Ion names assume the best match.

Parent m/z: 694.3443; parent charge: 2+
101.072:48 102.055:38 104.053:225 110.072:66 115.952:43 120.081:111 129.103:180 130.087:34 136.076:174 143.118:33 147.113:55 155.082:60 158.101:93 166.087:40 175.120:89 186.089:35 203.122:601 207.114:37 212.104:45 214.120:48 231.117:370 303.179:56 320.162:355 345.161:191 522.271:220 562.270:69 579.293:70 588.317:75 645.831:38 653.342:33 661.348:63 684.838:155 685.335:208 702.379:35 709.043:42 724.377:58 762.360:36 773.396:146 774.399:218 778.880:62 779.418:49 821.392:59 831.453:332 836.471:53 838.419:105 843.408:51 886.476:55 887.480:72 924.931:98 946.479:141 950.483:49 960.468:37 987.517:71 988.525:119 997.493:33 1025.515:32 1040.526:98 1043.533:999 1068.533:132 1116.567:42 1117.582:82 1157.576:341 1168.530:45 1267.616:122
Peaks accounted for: imm(M) = 104.053, imm(F) = 120.081, internal PG = 155.082, y1+ = 166.087, internal NA = 186.089, a2+ = 203.122, internal NP = 212.104, internal VN = 214.120, b2+ = 231.117, y3+ = 320.162, b3+ = 345.161, y10++ = 522.271, y11++ = 579.293, internal PDGLRN = 653.342, y6+ = 661.348, parent-H2O++ = 685.335, y8+ = 831.453, y9+ = 946.479, b9+ = 997.493, y10-H2O+ = 1025.515, y10+ = 1043.533, b10+ = 1068.533, y11+ = 1157.576
Call: MVNPDGLRNAPGF
Conf.: 0.99
Close rivals: n/a
Chemical formula: C60H94N18O18S | Mass error: +1.9 ppm | Intensity explained: 60% | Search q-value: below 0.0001 | From protein: Twitching mobility protein (DEACI_1537, A0A8S0WP09) | Protein positions: 340-352 | Order taken from the database: M1-V2, G6-L7, R8-N9, P11-G12
Apparently also in the isolation window: VGIETLGQGIDGAR [z=2] - y1+ = 175.120, y3+ = 303.179, y6+ = 588.317, y8+ = 773.396, y9+ = 886.476, y11+ = 1116.567

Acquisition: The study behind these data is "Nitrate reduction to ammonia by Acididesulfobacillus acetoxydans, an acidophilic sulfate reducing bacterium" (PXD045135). Species sampled: Acididesulfobacillus acetoxydans. Sample conditions: strain: DSM 29876; material: cells; medium: anoxic basal medium with glycerol and yeast extract; time: mid-exponential phase; treatment: sulfate as electron acceptor (20 mM sulfate). Proteolytic enzyme: trypsin. Spectra from Orbitrap Exploris 480, fragmentation method HCD.